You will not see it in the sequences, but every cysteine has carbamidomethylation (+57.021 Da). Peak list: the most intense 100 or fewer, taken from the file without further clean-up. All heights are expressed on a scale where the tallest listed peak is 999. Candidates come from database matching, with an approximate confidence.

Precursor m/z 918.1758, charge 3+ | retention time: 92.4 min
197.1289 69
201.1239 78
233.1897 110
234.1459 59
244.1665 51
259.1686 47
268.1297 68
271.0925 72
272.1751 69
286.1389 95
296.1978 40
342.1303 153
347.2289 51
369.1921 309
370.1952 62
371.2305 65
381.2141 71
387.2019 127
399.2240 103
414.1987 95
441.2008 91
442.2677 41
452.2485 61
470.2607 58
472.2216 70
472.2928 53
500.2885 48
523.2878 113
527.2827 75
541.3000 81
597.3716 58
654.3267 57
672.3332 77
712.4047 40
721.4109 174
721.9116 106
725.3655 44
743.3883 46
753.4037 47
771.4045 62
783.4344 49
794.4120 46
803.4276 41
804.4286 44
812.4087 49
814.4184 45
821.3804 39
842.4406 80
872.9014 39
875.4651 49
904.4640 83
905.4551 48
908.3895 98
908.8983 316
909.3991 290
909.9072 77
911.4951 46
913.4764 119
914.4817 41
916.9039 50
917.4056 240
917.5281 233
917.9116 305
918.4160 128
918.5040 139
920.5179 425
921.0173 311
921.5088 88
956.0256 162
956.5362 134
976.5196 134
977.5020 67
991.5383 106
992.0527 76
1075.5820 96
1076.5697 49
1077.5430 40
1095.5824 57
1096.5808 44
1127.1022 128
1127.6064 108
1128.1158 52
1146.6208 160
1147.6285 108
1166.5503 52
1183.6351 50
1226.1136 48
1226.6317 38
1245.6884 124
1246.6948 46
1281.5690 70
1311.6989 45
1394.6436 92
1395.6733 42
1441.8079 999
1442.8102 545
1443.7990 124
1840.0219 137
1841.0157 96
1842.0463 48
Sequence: VTWLGDVAAPSTIPVVAVTYDHIISK
Estimated probability: 0.90
Intensity explained: 55%; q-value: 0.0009; Measured neutral mass: 2751.506 Da; Stretches of unproven order: V1-T2, G5-D6, P10-I13, P14-V15, H22-I23, S25-K26
Peak assignments: 1441.8079 -> y13+ | 1442.8102 -> y13+ 13C | 920.5179 -> y17++ | 921.0173 -> y17++ 13C | 369.1921 -> b3-H2O+ | 721.4109 -> y13++ | 956.0256 -> y18++ | 1146.6208 -> y10+ | 1840.0219 -> y17+ | 976.5196 -> y8+ | 1127.1022 -> y22++ | 387.2019 -> b3+ | 1245.6884 -> y11+ | 913.4764 -> b9+ | 1147.6285 -> y10+ 13C | 1127.6064 -> y22++ 13C | 721.9116 -> y13++ 13C | 991.5383 -> y19++ | 399.2240 -> internal PSTI | 1075.5820 -> y9+ | 1841.0157 -> y17+ 13C | 286.1389 -> internal LGD | 842.4406 -> b8+ | 201.1239 -> b2+ | 672.3332 -> b6+ | 472.2216 -> internal WLGD | 197.1289 -> internal PV | 371.2305 -> internal VAVT | 771.4045 -> b7+ | 370.1952 -> b3-H2O+ 13C | 234.1459 -> y2+ | 597.3716 -> y5+ | 654.3267 -> b6-H2O+ | 472.2928 -> a4+ | 1128.1158 -> y22++ 13C2 | 347.2289 -> y3+ | 1183.6351 -> y23++ | 875.4651 -> y7+ | 500.2885 -> b4+ | 753.4037 -> b7-H2O+ | 1246.6948 -> y11+ 13C | 1311.6989 -> b13+ | 914.4817 -> b9+ 13C | 712.4047 -> y6+ | 296.1978 -> internal PVV

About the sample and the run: The study's record names Caenorhabditis briggsae and Pristionchus pacificus. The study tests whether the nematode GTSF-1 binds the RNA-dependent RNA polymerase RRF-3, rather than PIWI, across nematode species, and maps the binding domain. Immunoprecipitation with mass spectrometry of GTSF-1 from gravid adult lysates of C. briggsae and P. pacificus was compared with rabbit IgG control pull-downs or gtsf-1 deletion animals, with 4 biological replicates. Sample details: material: whole animals (gravid adults); genotype: wild type; treatment: IgG control (rabbit IgG); time: adult; extract: immunoprecipitation. Peptides were generated by digestion with trypsin. Peptides were fragmented with HCD and the spectra were recorded on Q Exactive Plus.